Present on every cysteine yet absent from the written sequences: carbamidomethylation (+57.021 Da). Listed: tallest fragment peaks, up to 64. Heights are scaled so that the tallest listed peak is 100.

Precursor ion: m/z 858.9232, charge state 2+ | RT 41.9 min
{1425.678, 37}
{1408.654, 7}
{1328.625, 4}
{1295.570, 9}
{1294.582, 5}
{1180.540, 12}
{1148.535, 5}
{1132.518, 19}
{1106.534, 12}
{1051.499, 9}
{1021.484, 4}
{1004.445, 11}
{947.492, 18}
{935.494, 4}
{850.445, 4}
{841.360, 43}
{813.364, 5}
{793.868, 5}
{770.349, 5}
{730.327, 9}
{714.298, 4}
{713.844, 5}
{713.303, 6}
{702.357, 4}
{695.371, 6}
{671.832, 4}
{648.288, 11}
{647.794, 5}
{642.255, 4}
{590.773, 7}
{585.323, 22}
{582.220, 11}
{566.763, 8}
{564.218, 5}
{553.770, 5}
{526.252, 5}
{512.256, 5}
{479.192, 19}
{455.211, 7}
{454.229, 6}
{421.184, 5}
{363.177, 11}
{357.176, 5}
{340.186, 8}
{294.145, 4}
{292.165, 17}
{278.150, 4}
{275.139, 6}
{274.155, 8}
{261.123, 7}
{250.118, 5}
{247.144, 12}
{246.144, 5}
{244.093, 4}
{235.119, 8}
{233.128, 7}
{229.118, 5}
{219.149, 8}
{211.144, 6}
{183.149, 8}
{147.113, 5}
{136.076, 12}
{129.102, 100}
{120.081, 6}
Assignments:
246.144,y2
585.323,y5
850.445,y7
947.492,y8
1328.625,y10
1425.678,y11
292.165,b2
770.349,b5
1132.518,b8
566.763,b8++
671.832,b10++
229.118,y2-NH3
357.176,y3-H2O
695.371,y6-H2O
1148.535,y9-NH3
1408.654,y11-NH3
274.155,b2-H2O
275.139,b2-NH3
340.186,int. PIE
363.177,int. PHQ
454.229,int. PIEN
479.192,int. PYW[Dioxidation]
642.255,int. YPYW[Dioxidation]
702.357,int. PHQPIE
713.303,int. PYW[Dioxidation]PH
841.360,int. PYW[Dioxidation]PHQ
136.076,immonium Y
Possible peptides:
1) KYPYW[Dioxidation]PHQPIENL [0.90]
Calculated mass: 1715.8308 Da | Explained intensity: 47% | Residues the ladder does not order: K1-Y2, Y4-W5, H7-Q8, P9-I10, N12-L13

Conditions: Organism: Homo sapiens. Sample details: material: right atrium biopsy; clinical group: mitral valve regurgitation; fraction: 1. The peptides come from proteins digested with trypsin. Fragmentation was carried out by HCD, with Q Exactive as the instrument.